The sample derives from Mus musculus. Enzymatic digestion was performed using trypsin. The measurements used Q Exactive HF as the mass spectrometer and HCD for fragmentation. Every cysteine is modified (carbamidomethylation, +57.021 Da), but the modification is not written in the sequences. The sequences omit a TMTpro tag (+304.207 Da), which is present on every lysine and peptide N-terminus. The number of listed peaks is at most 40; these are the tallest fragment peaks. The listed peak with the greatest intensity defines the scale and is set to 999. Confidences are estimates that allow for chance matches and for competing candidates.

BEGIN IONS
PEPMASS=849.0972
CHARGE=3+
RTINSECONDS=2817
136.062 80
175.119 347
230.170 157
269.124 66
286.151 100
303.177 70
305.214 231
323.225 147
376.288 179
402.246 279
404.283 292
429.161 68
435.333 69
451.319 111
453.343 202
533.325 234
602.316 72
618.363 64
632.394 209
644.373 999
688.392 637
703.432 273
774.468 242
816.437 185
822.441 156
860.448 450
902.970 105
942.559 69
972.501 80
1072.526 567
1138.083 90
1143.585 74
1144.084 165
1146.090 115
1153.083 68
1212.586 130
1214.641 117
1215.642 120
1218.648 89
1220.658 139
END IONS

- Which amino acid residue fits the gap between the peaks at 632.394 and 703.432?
  A difference of 71.038 is observed; it matches alanine (A), residue mass 71.037.

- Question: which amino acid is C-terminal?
  R = arginine.

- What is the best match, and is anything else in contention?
  - VEVAAPAHRGT[+79.9663]PDTDLEVQR | confident, 99%

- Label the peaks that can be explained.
  175.119 -> y1, 303.177 -> y2, 402.246 -> y3, 644.373 -> y5, 860.448 -> y7, 1072.526 -> y9, 404.283 -> b1, 533.325 -> b2, 632.394 -> b3, 703.432 -> b4, 774.468 -> b5, 942.559 -> b7, 618.363 -> b9++, 286.151 -> y2-NH3, 1212.586 -> y11-H3PO4, 688.392 -> b11-H3PO4++, 376.288 -> a1, 816.437 -> p-H3PO4+++, 429.161 -> internal PDTD, 305.214 -> intact tag

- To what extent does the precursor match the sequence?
  Calculation gives m/z 849.0959, hence an error of +1.6 ppm.